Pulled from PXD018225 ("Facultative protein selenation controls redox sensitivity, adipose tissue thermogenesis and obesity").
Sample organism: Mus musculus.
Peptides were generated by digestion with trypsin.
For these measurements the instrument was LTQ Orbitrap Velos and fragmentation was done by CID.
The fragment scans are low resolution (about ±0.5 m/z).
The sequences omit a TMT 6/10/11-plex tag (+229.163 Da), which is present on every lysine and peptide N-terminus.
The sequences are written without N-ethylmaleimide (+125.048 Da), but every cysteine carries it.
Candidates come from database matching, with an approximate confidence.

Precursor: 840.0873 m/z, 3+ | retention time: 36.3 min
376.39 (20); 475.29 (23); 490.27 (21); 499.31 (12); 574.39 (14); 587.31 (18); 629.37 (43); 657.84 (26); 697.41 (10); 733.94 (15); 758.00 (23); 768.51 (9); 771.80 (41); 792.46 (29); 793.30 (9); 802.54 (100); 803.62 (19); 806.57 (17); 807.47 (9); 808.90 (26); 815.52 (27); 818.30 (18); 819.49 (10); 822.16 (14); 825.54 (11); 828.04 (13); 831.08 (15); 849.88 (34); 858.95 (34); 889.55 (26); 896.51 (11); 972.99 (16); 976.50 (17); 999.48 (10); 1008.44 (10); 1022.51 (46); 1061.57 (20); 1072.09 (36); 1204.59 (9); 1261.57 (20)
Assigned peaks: {"376.39": "y1", "475.29": "y2", "574.39": "y3", "802.54": "y5", "889.55": "y6", "976.50": "y7", "1204.59": "y8", "1261.57": "y9", "697.41": "b4", "768.51": "b5", "896.51": "b6", "499.31": "b7^2+", "629.37": "b9^2+", "657.84": "b10^2+", "771.80": "b11^2+", "815.52": "b12^2+", "858.95": "b13^2+", "972.99": "b15^2+", "1022.51": "b16^2+", "1072.09": "b17^2+", "806.57": "b12-H2O^2+", "849.88": "b13-H2O^2+", "803.62": "y5 M+1"}
Suggested sequence: AMHQAQTMEGCSSPMVVK (confidence 99%)
Modified residues: only the fixed ones | Calculated mass: 2517.2254 Da | Precursor error: +5.8 ppm | Residues the ladder does not order: A1-Q4, M8-E9, P14-M15